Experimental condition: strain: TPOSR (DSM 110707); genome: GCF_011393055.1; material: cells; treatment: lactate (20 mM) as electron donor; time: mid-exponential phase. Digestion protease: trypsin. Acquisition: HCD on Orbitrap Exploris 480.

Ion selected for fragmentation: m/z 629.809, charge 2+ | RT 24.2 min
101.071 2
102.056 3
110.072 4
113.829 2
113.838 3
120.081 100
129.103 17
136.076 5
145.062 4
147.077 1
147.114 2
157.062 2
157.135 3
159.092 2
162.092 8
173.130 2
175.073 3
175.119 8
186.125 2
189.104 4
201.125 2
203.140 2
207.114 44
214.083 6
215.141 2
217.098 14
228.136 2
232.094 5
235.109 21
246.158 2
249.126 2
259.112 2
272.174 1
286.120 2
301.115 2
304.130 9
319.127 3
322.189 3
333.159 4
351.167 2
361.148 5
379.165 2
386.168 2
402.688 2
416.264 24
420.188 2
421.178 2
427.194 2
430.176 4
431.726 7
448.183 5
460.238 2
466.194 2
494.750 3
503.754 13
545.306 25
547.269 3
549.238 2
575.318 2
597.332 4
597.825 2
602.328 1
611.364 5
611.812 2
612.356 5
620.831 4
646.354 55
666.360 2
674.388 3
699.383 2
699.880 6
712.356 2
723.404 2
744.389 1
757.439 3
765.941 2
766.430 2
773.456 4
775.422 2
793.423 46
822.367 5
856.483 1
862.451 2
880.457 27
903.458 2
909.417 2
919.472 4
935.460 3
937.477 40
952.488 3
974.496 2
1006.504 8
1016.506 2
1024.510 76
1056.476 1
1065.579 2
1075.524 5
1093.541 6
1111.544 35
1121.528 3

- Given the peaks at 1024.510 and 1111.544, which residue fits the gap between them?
  That is a gap of 87.034, so it matches serine (S) (residue mass 87.032).

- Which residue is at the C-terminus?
  Alanine (A)

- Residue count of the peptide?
  It has 12 residues.

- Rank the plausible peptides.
  FSSGSFTEGRIA 99%

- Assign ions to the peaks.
  y2 = 203.140 | y4 = 416.264 | y5 = 545.306 | y6 = 646.354 | y7 = 793.423 | y8 = 880.457 | y9 = 937.477 | y10 = 1024.510 | y11 = 1111.544 | b2 = 235.109 | b4 = 379.165 | b5 = 466.194 | b10 = 1056.476 | y8-H2O = 862.451 | y8-H2O(2+) = 431.726 | y9-H2O = 919.472 | y9-H2O(2+) = 460.238 | y10-H2O = 1006.504 | y10-H2O(2+) = 503.754 | y11-H2O = 1093.541 | y11-H2O(2+) = 547.269 | b2-H2O = 217.098 | b3-H2O = 304.130 | b4-H2O = 361.148 | b5-H2O = 448.183 | a2 = 207.114 | a4 = 351.167 | internal SG = 145.062 | internal SS-CO = 147.077 | internal SS-H2O = 157.062 | internal SS = 175.073 | internal SSG-H2O = 214.083 | internal SSG = 232.094 | internal FT = 249.126 | internal SSGS = 319.127 | immonium E = 102.056 | immonium F = 120.081

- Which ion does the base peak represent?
  Ion immonium F is the peak at m/z 120.081: the immonium ion of phenylalanine.